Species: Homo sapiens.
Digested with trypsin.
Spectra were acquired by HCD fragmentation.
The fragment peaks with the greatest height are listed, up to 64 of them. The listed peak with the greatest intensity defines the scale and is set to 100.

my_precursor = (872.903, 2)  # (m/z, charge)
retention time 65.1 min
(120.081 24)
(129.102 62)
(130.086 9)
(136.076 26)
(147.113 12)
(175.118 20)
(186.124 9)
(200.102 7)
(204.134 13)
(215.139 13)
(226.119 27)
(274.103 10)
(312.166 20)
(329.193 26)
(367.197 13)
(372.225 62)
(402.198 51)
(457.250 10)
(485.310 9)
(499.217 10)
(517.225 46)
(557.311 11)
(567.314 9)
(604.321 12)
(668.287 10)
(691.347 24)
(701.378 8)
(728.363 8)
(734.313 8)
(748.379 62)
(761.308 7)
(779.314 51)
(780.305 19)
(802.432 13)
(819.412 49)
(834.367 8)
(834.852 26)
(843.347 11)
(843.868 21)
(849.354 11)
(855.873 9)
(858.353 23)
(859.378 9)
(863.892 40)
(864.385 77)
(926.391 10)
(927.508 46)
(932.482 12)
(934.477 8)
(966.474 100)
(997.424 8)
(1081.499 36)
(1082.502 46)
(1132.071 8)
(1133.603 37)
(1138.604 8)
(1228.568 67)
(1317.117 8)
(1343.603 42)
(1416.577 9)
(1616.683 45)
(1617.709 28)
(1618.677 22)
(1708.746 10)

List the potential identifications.
KGTDDFDFAGSFQGPR
Match confidence: secure

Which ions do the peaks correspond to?
175.118 -> y1; 329.193 -> y3; 457.250 -> y4; 604.321 -> y5; 691.347 -> y6; 748.379 -> y7; 819.412 -> y8; 966.474 -> y9; 1081.499 -> y10; 1228.568 -> y11; 1343.603 -> y12; 1616.683 -> y15; 186.124 -> b2; 402.198 -> b4; 517.225 -> b5; 779.314 -> b7; 926.391 -> b8; 997.424 -> b9; 499.217 -> b9(2+); 312.166 -> y3-NH3; 761.308 -> b7-H2O; 863.892 -> p-H2O(2+); 864.385 -> p-NH3(2+); 274.103 -> int GTD; 120.081 -> F immonium; 1082.502 -> y10+i

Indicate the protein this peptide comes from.
CCAAT/enhancer-binding protein zeta (CEBPZ, Q03701), residues 949 to 964.

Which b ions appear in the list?
b2, b4, b5, b7, b8 and b9.